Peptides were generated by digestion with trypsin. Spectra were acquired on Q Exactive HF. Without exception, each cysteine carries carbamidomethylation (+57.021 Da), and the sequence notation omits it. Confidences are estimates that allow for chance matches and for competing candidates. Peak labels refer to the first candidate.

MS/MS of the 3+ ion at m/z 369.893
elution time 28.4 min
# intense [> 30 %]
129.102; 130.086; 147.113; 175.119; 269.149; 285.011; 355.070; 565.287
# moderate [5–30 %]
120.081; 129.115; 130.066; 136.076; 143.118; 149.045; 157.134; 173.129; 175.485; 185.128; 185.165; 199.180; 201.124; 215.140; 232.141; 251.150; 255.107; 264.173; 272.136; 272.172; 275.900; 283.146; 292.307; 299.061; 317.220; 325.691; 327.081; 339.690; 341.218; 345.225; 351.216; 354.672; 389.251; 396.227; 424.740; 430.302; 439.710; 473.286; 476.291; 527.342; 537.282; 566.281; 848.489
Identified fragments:
147.113	y1 +K
317.220	y3 +GL
430.302	y4 +L
476.291	y8(2+)
565.287	b5
283.146	b5(2+)
339.690	b6(2+) +L
396.227	b7(2+) +L
848.489	b8 +G
424.740	b8(2+)
130.086	y1-NH3
129.102	a2
129.115	immonium R
Proposed peptide: GVDRHLLGLK
Confidence: confident
Formula: C49H86N16O13
Calculated monoisotopic mass: 1106.6560 Da
Residues the ladder does not order: G1-V2, D3-H5